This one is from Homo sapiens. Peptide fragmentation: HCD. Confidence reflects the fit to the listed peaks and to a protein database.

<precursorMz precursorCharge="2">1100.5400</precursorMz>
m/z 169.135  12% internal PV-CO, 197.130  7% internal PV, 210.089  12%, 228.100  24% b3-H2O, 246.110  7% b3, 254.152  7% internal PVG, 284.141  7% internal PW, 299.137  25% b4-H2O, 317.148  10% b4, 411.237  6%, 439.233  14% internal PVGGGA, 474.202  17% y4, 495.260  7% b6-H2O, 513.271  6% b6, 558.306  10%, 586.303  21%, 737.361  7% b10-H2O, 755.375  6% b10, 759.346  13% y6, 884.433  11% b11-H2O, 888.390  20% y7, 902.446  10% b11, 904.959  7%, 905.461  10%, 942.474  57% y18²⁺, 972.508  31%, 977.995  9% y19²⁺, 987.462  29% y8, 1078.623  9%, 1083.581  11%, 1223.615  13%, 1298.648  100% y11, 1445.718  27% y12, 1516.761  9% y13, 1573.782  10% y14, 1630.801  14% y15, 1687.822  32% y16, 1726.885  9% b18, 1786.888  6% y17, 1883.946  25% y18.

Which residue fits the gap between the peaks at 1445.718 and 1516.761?
Taking the difference yields 71.043, in agreement with alanine (A), residue mass 71.037.

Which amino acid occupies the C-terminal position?
Glycine (G)

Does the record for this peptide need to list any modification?
No, there is none to report.

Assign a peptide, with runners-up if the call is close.
GSTAPVGGGAFPTIVEREPWDG
Certainty: 99%

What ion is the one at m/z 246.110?
m/z: 246.110 | Ion: b3 | Description: the first 3 residues (GST), charge 1+

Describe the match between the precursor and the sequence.
A theoretical m/z of 1100.5371 puts the error at +2.6 ppm.